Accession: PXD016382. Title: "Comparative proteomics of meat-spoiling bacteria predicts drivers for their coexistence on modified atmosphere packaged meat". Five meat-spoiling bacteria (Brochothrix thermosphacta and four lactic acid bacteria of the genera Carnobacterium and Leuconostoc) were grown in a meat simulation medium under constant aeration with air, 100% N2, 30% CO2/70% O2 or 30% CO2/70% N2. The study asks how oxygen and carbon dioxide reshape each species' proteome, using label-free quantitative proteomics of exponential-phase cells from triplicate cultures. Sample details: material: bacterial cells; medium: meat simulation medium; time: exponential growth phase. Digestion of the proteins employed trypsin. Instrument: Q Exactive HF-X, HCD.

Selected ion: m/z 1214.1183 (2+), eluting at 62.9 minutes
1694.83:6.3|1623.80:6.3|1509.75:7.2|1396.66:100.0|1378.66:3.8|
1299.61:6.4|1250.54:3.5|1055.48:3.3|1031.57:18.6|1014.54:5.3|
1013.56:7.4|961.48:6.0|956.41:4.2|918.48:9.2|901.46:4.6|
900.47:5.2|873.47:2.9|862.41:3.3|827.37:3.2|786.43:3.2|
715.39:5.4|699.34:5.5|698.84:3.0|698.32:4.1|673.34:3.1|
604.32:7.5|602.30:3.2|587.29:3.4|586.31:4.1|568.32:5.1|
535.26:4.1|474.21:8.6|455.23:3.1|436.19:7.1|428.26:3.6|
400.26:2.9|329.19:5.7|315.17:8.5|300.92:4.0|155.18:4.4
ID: ISGAVGTFANIPPFVEEYVC[Carbamidomethyl]EK (prob. 99%)
Modifications: carbamidomethylation on C20
Chemical formula: C111H167N25O34S
Bonds covered: 13 of 21
Organism: Carnobacterium maltaromaticum
Assignments:
ion	m/z
internal SGAV	315.17
b4+	329.19
a5+	400.26
b5+	428.26
y3+	436.19
y4+	535.26
b7-H2O+	568.32
y5+	698.32
y11++	698.84
b8-H2O+	715.39
b9-H2O+	786.43
y6+	827.37
b10-H2O+	900.47
b10-NH3+	901.46
b10+	918.48
y7+	956.41
b11-H2O+	1013.56
b11-NH3+	1014.54
b11+	1031.57
y8+	1055.48
y10+	1299.61
y11-H2O+	1378.66
y11+	1396.66
y12+	1509.75
y13+	1623.80
y14+	1694.83